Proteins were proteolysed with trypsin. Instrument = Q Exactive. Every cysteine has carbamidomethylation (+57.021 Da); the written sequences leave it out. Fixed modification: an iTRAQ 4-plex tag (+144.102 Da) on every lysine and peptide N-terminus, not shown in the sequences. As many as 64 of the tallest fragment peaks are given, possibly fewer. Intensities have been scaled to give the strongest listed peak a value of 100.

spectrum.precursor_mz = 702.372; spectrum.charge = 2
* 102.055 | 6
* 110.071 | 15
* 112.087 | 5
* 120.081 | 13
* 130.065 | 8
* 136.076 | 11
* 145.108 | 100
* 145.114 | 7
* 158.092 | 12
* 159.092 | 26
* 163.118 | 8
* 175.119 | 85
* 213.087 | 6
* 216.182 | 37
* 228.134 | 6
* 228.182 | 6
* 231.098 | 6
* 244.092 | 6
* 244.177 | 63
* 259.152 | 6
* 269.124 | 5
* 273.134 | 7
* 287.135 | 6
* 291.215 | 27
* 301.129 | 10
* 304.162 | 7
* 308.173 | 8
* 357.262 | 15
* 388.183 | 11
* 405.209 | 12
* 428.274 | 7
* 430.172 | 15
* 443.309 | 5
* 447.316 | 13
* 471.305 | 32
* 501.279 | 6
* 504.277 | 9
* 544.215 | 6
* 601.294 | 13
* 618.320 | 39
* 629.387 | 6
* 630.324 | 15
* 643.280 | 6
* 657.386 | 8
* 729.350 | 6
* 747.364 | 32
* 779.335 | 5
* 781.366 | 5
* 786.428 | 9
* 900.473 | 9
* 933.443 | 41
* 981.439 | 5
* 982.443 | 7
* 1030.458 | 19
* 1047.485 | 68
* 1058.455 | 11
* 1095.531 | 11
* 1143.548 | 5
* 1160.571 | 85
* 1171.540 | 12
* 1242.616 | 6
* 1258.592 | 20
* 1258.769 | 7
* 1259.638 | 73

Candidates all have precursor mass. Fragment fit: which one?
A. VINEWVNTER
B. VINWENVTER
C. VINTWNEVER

Which one? B, VINWENVTER. b and y ions with a match: 11 for A, 15 for B and 8 for C.

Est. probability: 0.99
Assignments:
* 175.12 = y1
* 304.16 = y2
* 405.21 = y3
* 504.28 = y4
* 618.32 = y5
* 747.36 = y6
* 933.44 = y7
* 1047.49 = y8
* 1160.57 = y9
* 244.18 = b1
* 357.26 = b2
* 471.31 = b3
* 657.39 = b4
* 786.43 = b5
* 900.47 = b6
* 158.09 = y1-NH3
* 287.14 = y2-NH3
* 388.18 = y3-NH3
* 601.29 = y5-NH3
* 729.35 = y6-H2O
* 1030.46 = y8-NH3
* 1143.55 = y9-NH3
* 216.18 = a1
* 443.31 = a3
* 629.39 = a4
* 213.09 = int(TE-H2O)
* 228.13 = int(IN)
* 231.10 = int(TE)
* 244.09 = int(EN)
* 273.13 = int(NW-CO)
* 301.13 = int(NW)
* 430.17 = int(NWE)
* 544.22 = int(NWEN)
* 102.06 = imm. E
* 112.09 = imm. R-NH3
* 159.09 = imm. W
* 145.11 = whole tag